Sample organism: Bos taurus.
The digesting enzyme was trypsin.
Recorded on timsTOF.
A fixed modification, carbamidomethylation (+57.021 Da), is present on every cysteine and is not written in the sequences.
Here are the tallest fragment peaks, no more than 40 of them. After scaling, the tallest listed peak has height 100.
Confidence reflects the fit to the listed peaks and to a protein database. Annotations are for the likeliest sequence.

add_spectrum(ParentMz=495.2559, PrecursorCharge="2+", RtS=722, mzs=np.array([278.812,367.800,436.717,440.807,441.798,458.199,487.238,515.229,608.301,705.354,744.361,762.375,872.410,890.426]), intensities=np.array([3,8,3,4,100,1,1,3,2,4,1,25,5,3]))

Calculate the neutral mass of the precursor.
Computed: 988.497 Da. Method: (m/z − 1.00728) × 2.

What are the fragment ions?
y5	608.301
y6	705.354
y7	762.375
y8	890.426
y7-H2O	744.361
y8-H2O^2	436.717

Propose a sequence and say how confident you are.
1. VQGPSCITK, probability 99%

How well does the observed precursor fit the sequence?
From the calculated m/z, 495.2579, an error of -4.0 ppm follows.

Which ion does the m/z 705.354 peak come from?
For m/z 705.354, the assignment is y6: the last 6 residues (PSCITK), charge 1+.

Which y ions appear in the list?
y5, y6, y7 and y8.